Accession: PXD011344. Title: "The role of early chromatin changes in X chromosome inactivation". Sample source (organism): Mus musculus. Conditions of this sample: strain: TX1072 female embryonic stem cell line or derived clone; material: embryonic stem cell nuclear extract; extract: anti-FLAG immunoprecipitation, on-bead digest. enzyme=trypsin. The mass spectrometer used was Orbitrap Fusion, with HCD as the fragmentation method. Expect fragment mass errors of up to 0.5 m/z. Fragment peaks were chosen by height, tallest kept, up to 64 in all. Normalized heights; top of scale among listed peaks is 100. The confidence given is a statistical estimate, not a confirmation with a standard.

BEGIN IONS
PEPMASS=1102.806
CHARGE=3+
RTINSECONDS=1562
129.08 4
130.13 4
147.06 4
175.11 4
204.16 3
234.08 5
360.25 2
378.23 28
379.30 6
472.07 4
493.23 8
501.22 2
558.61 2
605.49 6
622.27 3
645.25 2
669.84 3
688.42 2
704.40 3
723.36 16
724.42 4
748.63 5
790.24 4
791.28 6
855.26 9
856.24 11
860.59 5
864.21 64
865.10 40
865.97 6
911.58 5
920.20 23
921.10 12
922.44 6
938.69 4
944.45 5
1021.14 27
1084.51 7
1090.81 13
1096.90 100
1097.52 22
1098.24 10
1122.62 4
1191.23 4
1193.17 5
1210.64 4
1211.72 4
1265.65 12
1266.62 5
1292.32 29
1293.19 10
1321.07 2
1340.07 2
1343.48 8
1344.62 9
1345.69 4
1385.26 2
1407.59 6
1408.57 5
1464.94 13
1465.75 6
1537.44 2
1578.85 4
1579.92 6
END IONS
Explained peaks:
y1+ +K 147.06
y2+ +S 234.08
y4+ +GS 378.23
y5+ +D 493.23
y6+ +E 622.27
y7+ +T 723.36
y11++ 605.49
y12++ +E 669.84
y15++ +NEQ 855.26
y16++ +E 920.20
y18++ +SD 1021.14
y21++ +TQD 1193.17
b5+ 501.22
b11+ 1265.65
b15++ 856.24
b20++ 1191.23
b22++ +SD 1292.32
b24++ +TE 1407.59
b25++ +D 1464.94
y1-NH3+ 130.13
y4-H2O+ 360.25
a10+ 1122.62
precursor-H2O+++ 1096.90
y4+ iso1 379.30
y7+ iso1 724.42
b11+ iso1 1266.62
Proposed sequence: RSTGVSFWTQDSDENEQERQSDTEDGSSK with an M+1 precursor
Confidence: 0.45
Also possible: RSTGVSFWTQ[Deamidated]DSDENEQERQSDTEDGSSK 0.15; RSTGVSFWTQDSDENEQERQ[Deamidated]SDTEDGSSK 0.05; RSTGVSFWTQDSDENEQ[Deamidated]ERQSDTEDGSSK 0.05